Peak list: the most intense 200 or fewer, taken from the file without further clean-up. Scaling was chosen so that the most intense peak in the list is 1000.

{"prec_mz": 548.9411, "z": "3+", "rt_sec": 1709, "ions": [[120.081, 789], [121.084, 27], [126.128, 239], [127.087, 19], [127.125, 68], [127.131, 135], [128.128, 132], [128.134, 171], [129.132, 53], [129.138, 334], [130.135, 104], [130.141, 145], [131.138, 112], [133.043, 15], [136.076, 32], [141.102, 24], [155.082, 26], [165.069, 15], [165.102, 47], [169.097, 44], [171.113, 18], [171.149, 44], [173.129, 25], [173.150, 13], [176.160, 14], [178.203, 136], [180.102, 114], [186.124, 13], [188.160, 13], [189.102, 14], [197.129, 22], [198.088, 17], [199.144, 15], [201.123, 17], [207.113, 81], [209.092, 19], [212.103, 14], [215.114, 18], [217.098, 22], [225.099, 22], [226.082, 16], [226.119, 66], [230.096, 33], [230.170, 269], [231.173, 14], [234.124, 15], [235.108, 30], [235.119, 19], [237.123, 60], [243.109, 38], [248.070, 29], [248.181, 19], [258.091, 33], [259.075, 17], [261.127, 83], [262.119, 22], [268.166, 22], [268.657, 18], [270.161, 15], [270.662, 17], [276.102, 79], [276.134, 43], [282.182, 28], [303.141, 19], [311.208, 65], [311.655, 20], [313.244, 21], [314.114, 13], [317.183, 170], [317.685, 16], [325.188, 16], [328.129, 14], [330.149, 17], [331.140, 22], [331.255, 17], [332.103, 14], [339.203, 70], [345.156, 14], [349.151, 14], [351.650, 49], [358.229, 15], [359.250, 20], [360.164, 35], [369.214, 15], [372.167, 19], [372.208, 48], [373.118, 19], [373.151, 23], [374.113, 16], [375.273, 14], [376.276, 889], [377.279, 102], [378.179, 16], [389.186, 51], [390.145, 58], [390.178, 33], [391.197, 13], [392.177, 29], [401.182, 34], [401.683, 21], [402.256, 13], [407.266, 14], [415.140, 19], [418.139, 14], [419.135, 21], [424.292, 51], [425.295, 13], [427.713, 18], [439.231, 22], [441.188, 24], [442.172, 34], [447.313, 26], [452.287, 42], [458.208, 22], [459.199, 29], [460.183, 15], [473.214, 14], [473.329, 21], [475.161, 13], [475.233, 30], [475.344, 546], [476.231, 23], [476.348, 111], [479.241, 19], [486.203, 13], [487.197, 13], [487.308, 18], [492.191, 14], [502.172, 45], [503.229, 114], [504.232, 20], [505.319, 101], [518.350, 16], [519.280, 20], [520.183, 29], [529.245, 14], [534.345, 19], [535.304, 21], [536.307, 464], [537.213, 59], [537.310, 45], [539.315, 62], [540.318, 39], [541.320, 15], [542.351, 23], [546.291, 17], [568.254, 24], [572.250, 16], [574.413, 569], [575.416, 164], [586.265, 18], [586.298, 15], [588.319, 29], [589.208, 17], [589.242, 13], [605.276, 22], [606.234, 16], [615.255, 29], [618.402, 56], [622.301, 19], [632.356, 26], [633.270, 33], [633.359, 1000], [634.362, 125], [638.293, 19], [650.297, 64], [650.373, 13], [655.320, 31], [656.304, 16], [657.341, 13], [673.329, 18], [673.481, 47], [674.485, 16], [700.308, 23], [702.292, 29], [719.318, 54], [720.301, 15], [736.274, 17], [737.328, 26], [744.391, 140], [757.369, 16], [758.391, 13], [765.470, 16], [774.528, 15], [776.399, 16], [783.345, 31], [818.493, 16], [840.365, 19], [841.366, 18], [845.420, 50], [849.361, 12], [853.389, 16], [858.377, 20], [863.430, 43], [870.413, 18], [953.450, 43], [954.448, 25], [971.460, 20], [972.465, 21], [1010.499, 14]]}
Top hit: IM[Oxidation]QNFSFQPC[Carbamidomethyl]K[TMT6plex]
Probability: 99%
Competing matches: -
Formula: C70[13C]4H114N17[15N]O20S2
Mass error: +0.7 ppm
Intensity explained: 59%
Bond coverage: 8 of 10
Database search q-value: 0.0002
Source protein: Cytochrome P450 3A11 (Cyp3a11, Q64459)
Precursor neutral mass: 1643.801 Da
Order taken from the database: I1-M2, F7-Q8
What each peak is:
immonium F: 120.08
immonium F isotope: 121.08
tag reporter: 126.13
tag reporter: 127.13
tag reporter: 127.13
tag reporter: 128.13
tag reporter: 128.13
tag reporter: 129.13
tag reporter: 129.14
tag reporter: 130.14
tag reporter: 130.14
tag reporter: 131.14
immonium C(cam): 133.04
b_2-CH4SO: 197.13
int(FS-CO): 207.11
int(QN-CO): 215.11
int(FS-H2O): 217.10
int(QP): 226.12
int(PC[Carbamidomethyl]-CO): 230.10
tag ion: 230.17
tag ion isotope: 231.17
int(NF-CO): 234.12
int(FS): 235.11
int(QN): 243.11
int(PC[Carbamidomethyl]): 258.09
b_2: 261.13
int(NF): 262.12
y_2++: 268.66
int(M[Oxidation]Q): 276.10
int(FQ): 276.13
y_3++: 317.18
y_3++ isotope: 317.69
b_3-CH4SO: 325.19
int(NFS-H2O): 331.14
int(NFS): 349.15
y_1-NH3: 359.25
y_1: 376.28
y_1 isotope: 377.28
b_3: 389.19
int(M[Oxidation]QN): 390.15
int(QNF): 390.18
b_4-CH4SO: 439.23
a_4: 475.23
b_4-NH3: 486.20
b_4: 503.23
b_4 isotope: 504.23
y_2-NH3: 519.28
y_2: 536.31
int(M[Oxidation]QNF): 537.21
y_2 isotope: 537.31
b_5-CH4SO: 586.30
a_5: 622.30
b_5-NH3: 633.27
y_3: 633.36
y_3 isotope: 634.36
b_5: 650.30
b_6-CH4SO: 673.33
b_6-H2O: 719.32
b_6-NH3: 720.30
b_6: 737.33
y_4-NH3: 744.39

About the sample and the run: The analysed material came from Mus musculus. Conditions of this sample: run type: fraction series; material: liver; genotype: Hlcs floxed; time: 24 h fasted; tmt mix: eGFP-injected control and iCre-injected Hlcs liver knockout; fraction: 1. For digestion, trypsin was used. Instrument: Orbitrap Fusion Lumos, HCD.